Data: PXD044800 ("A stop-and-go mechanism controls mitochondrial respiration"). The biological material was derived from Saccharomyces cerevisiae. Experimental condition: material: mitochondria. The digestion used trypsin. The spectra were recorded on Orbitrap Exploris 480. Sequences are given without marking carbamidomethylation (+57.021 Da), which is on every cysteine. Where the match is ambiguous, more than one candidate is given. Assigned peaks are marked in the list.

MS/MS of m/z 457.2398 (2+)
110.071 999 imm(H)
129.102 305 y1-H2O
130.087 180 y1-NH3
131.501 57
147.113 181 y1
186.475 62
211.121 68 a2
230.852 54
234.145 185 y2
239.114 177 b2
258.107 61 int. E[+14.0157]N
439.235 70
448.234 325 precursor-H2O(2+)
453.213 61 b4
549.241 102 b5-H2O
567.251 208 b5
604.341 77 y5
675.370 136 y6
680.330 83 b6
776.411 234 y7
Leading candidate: HTAE[+14.0157]NLSK
Match confidence: very likely
Formula: C38H64N12O14 | Mass error: -1.6 ppm | Matched intensity: 93% | Bonds covered: 7 of 7 | Taxon: Saccharomyces cerevisiae